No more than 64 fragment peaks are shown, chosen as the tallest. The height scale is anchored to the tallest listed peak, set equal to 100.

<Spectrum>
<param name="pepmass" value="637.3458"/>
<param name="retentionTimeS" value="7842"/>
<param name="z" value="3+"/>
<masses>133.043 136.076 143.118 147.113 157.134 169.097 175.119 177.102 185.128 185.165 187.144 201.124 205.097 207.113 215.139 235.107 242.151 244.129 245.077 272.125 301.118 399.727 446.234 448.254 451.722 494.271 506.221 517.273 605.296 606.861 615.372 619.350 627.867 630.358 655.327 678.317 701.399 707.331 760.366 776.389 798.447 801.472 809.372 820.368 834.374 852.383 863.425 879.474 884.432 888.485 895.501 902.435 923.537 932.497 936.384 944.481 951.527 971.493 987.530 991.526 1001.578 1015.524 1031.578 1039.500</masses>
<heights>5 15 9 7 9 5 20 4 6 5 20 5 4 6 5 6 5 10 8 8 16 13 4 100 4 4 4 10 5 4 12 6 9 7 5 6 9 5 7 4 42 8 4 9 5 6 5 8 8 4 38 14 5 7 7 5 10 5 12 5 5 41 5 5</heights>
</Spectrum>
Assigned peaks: y9²⁺ (448.25), y8 (798.45), b9 (1015.52), y9 (895.50), y1 (175.12), int. TL-CO (187.14), b8 (902.44), y8²⁺ (399.73), a9 (987.53), b9-CH4SO (951.53), y5 (517.27), a2 (157.13), y7 (701.40), int. AAE (272.13), b8-H2O (884.43), y6 (630.36), b2 (185.13), int. TL (215.14), int. PA (169.10), y4 (446.23), b8²⁺ (451.72)
Likeliest peptide: AIM[Oxidation]RPESTLPPALAAAER
Match probability: 99%
Close rivals: nothing close
Calculated monoisotopic mass: 1909.0091 Da
Intensity explained: 58%
Bonds covered: 9 of 17
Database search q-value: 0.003
Order not shown by the fragments: A1-I2, M3-T8, A15-E17

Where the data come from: Recorded for this sample: organism: Synechococcus; treatment: cyanophage infection. Digestion: trypsin. Precursors were fragmented using HCD; instrument: Q Exactive.